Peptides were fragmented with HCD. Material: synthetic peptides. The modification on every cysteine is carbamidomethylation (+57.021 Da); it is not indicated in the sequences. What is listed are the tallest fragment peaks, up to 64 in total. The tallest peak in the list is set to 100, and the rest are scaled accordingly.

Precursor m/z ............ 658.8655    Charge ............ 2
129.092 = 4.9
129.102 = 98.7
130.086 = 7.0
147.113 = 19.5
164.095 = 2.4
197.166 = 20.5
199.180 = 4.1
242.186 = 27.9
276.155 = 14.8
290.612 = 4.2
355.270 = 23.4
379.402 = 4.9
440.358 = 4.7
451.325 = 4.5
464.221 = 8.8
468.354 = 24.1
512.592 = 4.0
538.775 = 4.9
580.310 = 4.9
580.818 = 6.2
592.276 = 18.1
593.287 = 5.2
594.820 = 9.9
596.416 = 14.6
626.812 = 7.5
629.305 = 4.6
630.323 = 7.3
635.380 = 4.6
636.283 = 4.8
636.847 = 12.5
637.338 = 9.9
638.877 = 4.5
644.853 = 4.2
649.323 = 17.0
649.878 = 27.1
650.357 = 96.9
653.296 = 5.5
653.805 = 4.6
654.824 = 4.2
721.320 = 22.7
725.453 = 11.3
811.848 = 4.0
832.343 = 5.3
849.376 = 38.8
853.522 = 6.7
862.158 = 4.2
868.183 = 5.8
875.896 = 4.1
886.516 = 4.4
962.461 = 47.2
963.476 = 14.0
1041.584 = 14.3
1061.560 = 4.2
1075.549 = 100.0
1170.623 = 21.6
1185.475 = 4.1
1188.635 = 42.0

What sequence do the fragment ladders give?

With a charge of 2+, the precursor at m/z 658.8655 amounts to 1315.716 Da as a neutral molecule.

y-ion ladder, read starting at the C-terminus, from H2O plus a proton (19.018):
y1 147.113: +128.095 = K
y2 276.155: +129.042 = E
y4 464.221: +188.066 = a gap that could be G + M, or S + T
y5 592.276: +128.055 = Q
y6 721.320: +129.044 = E
y7 849.376: +128.056 = Q
y8 962.461: +113.085 = L/I
y9 1075.549: +113.088 = L/I
y10 1188.635: +113.086 = L/I
Beyond the last y ion, up to the whole peptide (MH+): 128.09 = K

b ions: N-terminus first, starting mass one proton (1.007):
b2 242.186: +241.179 = a gap that could be K + L/I
b3 355.270: +113.084 = L/I
b4 468.354: +113.084 = L/I
b5 596.416: +128.062 = Q
b6 725.453: +129.037 = E
b7 853.522: +128.069 = Q
b9 1041.584: +188.062 = a gap that could be G + M, or S + T
b10 1170.623: +129.039 = E
Difference between MH+ less water and the last b ion: 128.09 = K

Sequence with mass gaps: KLLLQEQ[188.062]EK. L = Leu or Ile.

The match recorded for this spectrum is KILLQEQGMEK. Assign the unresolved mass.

188.062 = GM (calculated 188.062)
Whole peptide: calculated 1315.717 Da, measured 1315.716.

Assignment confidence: 99%
Assigned peaks: 129.102 (y1-H2O); 130.086 (y1-NH3); 147.113 (y1); 242.186 (b2); 276.155 (y2); 355.270 (b3); 440.358 (a4); 451.325 (b4-NH3); 464.221 (y4); 468.354 (b4); 592.276 (y5); 594.820 (y10 2+); 596.416 (b5); 650.357 (precursor-NH3 2+); 721.320 (y6); 725.453 (b6); 832.343 (y7-NH3); 849.376 (y7); 853.522 (b7); 962.461 (y8); 1041.584 (b9); 1075.549 (y9); 1170.623 (b10); 1188.635 (y10)